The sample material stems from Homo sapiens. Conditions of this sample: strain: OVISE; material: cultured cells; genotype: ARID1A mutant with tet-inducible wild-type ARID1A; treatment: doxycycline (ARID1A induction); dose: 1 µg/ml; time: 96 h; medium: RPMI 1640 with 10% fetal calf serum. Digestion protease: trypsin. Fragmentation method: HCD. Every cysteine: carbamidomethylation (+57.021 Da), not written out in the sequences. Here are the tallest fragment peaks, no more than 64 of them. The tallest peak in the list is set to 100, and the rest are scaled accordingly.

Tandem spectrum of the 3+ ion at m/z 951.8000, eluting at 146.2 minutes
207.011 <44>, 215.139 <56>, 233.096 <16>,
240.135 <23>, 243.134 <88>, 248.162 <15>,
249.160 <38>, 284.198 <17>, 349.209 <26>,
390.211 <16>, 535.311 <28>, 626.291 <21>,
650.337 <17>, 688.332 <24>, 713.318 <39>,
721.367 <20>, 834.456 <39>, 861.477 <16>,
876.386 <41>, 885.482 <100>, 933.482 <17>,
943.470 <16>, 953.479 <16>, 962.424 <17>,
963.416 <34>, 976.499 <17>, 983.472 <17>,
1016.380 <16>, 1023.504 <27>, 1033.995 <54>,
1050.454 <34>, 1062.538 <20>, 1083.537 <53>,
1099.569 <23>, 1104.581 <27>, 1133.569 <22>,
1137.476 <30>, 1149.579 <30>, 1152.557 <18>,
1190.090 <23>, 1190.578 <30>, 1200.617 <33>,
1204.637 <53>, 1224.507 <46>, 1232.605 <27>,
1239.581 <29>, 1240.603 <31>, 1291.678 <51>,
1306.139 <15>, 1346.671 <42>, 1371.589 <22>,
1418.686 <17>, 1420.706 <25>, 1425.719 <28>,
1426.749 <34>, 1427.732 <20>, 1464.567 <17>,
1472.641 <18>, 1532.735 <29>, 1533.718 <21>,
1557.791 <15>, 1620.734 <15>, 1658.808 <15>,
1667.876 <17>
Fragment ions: y2 at 248.162, y3 at 349.209, y5 at 535.311, y6 at 650.337, y7 at 721.367, y8 at 834.456, y12 at 1204.637, y13 at 1291.678, y14 at 1420.706, y15 at 1557.791, y16 at 1658.808, y19^2 at 983.472, y20^2 at 1033.995, y21^2 at 1083.537, y23^2 at 1190.090, y24^2 at 1240.603, y25^2 at 1306.139, b2 at 243.134, b6 at 688.332, a2 at 215.139, internal-VLA at 284.198
Possible sequences:
* LEMTNVVTSGYTHESPSSVLADSVTTK [very strong]
Modified residues: none
Precursor error: +1.1 ppm
Bond coverage: 17 of 26
Protein match: Mucin-16 (MUC16, Q8WXI7)
Protein positions: 9223-9249
Protein's organism: Homo sapiens
Residues whose order the peaks leave open: L1-E2, N5-V6, S9-Y11, P16-V19, S23-V24, T26-K27